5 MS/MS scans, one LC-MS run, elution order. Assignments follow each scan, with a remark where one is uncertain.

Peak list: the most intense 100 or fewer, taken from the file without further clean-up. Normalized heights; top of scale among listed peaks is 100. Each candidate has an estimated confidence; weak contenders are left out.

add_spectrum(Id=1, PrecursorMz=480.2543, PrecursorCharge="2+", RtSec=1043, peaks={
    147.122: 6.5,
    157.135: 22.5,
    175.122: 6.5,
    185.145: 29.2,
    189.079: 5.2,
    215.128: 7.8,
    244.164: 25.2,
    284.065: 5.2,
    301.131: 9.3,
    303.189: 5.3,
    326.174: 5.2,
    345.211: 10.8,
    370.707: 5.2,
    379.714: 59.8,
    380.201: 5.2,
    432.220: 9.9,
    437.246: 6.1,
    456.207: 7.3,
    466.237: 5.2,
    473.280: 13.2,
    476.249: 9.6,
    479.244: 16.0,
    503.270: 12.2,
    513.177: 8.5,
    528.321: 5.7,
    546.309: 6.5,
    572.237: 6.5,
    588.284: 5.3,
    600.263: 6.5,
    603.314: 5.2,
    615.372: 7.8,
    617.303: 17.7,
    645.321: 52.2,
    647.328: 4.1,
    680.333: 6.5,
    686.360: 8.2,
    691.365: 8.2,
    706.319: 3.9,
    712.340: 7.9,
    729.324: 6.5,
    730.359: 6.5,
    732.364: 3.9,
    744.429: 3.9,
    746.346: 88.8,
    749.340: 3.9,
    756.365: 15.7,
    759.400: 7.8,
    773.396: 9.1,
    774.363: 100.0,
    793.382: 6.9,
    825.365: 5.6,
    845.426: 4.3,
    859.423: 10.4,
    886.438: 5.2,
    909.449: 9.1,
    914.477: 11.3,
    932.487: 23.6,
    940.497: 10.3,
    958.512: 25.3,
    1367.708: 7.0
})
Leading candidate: no reliable match

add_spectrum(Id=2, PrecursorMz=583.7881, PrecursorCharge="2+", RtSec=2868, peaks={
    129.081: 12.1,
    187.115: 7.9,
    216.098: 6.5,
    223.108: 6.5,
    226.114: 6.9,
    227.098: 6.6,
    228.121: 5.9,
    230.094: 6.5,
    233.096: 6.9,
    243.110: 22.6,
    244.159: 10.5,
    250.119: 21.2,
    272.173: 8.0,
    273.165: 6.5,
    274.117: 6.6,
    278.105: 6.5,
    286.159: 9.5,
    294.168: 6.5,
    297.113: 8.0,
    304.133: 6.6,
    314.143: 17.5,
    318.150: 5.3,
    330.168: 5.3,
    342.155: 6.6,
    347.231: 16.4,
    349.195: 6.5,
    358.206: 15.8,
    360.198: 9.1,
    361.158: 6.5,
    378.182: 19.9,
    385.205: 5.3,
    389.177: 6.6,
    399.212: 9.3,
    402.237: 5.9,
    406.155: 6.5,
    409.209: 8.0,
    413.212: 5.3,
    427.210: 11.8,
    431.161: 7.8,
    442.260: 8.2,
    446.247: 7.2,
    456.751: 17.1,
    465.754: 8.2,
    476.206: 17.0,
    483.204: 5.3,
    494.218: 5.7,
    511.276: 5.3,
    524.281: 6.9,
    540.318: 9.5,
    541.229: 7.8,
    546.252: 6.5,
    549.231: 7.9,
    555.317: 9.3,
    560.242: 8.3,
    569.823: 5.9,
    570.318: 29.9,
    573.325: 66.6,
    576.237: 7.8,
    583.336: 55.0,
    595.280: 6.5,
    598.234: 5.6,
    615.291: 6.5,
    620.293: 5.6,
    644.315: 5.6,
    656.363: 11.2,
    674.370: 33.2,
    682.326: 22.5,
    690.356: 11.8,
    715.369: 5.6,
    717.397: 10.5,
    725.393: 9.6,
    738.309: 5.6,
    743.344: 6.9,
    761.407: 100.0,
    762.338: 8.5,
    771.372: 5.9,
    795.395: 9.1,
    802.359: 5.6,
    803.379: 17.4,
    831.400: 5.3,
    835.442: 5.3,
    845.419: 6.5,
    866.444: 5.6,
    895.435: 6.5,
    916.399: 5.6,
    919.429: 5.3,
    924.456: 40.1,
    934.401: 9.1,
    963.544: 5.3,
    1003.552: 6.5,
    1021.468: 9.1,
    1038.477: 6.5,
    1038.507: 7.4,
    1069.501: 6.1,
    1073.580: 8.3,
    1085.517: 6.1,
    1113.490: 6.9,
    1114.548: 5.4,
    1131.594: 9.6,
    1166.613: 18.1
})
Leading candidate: GANYSTPESLK
Estimated probability: 0.90
Other possibilities: n/a
Intensity explained: 29%
Peaks accounted for:
* 761.407 = y7+
* 573.325 = y5+
* 924.456 = y8+
* 674.370 = y6+
* 243.110 = b3+
* 347.231 = y3+
* 656.363 = y6-H2O+
* 555.317 = y5-H2O+
* 1021.468 = y9-NH3+
* 576.237 = b6-H2O+
* 1038.507 = y9+
* 330.168 = internal ESL

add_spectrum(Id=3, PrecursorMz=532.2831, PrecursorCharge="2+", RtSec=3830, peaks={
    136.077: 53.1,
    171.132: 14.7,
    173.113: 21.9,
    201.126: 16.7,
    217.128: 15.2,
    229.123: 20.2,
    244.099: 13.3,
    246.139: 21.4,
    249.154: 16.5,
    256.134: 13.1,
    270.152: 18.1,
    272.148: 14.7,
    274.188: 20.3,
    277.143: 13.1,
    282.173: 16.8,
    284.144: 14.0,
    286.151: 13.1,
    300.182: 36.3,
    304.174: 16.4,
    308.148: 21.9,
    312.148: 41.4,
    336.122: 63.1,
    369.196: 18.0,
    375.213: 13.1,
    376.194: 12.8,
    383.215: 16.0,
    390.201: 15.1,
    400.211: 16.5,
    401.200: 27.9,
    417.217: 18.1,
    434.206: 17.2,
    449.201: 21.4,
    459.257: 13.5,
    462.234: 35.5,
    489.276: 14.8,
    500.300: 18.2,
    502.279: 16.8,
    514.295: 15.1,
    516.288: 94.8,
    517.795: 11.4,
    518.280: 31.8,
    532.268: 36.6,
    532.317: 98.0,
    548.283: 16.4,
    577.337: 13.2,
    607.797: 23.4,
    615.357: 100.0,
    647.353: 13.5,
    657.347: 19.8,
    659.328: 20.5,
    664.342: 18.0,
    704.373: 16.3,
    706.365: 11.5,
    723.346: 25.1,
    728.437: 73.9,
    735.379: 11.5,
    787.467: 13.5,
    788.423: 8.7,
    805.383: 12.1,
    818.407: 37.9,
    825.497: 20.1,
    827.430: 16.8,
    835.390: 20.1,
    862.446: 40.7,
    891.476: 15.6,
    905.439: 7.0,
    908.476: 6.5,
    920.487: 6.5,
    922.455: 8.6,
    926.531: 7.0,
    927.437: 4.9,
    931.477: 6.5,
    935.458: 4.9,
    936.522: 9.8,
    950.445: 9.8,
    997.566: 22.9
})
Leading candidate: DGYLVVQGGR
Estimated probability: 0.40
Other possibilities: n/a
Peaks accounted for:
* 615.357 = y6+
* 516.288 = y5+
* 728.437 = y7+
* 336.122 = b3+
* 136.077 = Y immonium
* 449.201 = b4+
* 417.217 = y4+
* 647.353 = b6+

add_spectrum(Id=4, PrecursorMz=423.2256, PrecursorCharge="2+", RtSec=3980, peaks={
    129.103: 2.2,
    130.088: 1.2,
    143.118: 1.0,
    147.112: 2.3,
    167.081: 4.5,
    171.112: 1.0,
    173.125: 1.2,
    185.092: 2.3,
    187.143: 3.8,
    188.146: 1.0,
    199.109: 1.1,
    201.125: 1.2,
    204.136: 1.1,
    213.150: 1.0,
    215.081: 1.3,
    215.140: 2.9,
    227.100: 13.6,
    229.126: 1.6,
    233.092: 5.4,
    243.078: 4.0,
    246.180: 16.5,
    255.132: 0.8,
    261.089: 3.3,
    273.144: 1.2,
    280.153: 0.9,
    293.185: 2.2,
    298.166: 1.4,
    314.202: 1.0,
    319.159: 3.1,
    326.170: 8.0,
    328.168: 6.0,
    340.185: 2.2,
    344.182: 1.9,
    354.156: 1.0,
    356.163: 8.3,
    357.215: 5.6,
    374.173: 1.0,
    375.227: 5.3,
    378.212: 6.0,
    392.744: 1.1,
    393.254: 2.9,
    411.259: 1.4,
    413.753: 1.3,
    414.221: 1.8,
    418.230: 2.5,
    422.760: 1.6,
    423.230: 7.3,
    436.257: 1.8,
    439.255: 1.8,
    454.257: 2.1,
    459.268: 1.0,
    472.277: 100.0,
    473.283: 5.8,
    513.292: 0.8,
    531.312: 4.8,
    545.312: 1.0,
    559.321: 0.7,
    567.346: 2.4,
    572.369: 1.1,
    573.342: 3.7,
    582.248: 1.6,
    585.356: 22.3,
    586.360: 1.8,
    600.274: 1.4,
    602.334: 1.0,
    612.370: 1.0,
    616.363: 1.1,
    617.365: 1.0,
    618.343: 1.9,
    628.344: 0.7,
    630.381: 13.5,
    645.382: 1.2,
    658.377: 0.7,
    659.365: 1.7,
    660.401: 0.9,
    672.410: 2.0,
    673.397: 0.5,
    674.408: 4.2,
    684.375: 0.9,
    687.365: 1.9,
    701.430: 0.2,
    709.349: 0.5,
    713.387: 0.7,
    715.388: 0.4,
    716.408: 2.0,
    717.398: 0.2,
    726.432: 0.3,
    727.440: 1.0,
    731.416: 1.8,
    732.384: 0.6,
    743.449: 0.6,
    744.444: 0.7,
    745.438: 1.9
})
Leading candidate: EMLPEVK
Estimated probability: 0.90
Other possibilities: n/a
Intensity explained: 60%
Peaks accounted for:
* 472.277 = y4+
* 585.356 = y5+
* 246.180 = y2+
* 356.163 = b3-H2O+
* 326.170 = internal PEV
* 473.283 = y4+ iso1
* 357.215 = y3-H2O+
* 233.092 = a2+
* 375.227 = y3+
* 243.078 = b2-H2O+
* 261.089 = b2+
* 567.346 = y5-H2O+
* 147.112 = y1+
* 340.185 = internal LPE
* 129.103 = y1-H2O+
* 293.185 = y5++
* 454.257 = y4-H2O+
* 716.408 = y6+
* 414.221 = parent-H2O++
* 439.255 = internal LPEV
* 586.360 = y5+ iso1
* 582.248 = b5-H2O+
* 600.274 = b5+
* 130.088 = y1-NH3+
* 374.173 = b3+

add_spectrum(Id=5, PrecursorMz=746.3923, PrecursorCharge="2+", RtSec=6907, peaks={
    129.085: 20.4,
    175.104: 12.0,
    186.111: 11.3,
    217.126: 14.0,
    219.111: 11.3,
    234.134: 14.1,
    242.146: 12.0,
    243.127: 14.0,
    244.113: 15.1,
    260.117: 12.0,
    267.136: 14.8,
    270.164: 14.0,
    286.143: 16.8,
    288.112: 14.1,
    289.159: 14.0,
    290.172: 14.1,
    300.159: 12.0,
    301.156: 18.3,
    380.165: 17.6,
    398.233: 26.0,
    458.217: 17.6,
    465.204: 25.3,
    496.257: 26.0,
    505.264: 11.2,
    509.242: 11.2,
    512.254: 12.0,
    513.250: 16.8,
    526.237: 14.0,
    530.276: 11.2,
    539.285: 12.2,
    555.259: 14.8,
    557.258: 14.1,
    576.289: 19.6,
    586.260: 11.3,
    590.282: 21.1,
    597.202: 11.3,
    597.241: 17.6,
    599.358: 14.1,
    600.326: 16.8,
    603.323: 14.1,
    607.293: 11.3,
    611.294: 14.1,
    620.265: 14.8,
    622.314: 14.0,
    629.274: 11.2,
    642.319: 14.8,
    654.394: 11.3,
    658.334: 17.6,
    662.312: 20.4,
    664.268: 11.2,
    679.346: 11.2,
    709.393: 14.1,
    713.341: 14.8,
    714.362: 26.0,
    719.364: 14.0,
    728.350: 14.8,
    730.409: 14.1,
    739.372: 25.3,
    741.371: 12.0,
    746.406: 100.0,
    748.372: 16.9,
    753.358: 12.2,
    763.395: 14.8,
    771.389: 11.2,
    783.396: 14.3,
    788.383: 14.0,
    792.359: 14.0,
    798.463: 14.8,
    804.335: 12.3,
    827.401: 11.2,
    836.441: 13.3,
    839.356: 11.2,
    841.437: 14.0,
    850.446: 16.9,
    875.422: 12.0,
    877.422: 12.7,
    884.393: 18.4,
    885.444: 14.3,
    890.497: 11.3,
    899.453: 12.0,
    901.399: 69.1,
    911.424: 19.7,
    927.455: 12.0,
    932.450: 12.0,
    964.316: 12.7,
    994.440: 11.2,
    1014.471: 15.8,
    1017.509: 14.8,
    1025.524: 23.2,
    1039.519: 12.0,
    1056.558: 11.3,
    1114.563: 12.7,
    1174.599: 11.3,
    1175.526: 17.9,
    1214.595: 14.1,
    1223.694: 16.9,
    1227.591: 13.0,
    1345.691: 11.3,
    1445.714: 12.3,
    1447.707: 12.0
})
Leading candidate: no confident match

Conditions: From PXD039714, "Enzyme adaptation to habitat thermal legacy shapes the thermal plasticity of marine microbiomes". Conditions of this sample: organism: marine sediment microbial community; material: marine sediment proteome. Digestion enzyme: trypsin. Source instrument: TripleTOF 5600.